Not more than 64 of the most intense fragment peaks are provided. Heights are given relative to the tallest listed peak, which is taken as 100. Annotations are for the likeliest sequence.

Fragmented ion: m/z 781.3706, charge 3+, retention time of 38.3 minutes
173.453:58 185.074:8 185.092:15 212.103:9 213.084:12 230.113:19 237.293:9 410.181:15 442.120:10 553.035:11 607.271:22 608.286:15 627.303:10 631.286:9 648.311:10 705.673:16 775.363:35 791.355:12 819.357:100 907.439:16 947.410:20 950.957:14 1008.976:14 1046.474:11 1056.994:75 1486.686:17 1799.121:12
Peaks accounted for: 212.103 b2-H2O | 213.084 b2-NH3 | 230.113 b2 | 410.181 y9 2+ | 607.271 y7 | 631.286 y13 2+ | 775.363 parent-H2O 3+ | 819.357 y9 | 907.439 y19 2+ | 947.410 y10 | 950.957 y20 2+ | 1046.474 y11 | 1056.994 y22 2+ | 1486.686 y15
Best hit: QTPDSGAAKPQSQVQPDGSGSGSR - good, 90%
Elemental formula: C93H152N32O39 | Calculated monoisotopic mass: 2341.0894 Da | Error: +0.2 ppm | Matched intensity: 65% | Precursor neutral mass: 2341.090 Da | Residues the ladder does not order: Q1-T2, P3-D4, G6-K9, P10-Q11, S12-Q13, P16-D17, G18-R24

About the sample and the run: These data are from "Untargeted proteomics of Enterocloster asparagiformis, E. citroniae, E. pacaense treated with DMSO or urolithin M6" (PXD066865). Study of urolithin metabolism by gut Enterocloster species. Cultures of E. asparagiformis, E. citroniae and E. pacaense were treated with urolithin M6 or DMSO vehicle, and untargeted proteomics was used to find proteins induced by the urolithin, leading to a 10-hydroxy urolithin dehydroxylase operon (uxd). Sample details: material: cell lysate; treatment: vehicle (DMSO); time: 4 h. Peptides were generated by digestion with trypsin. For these measurements the instrument was Orbitrap Fusion.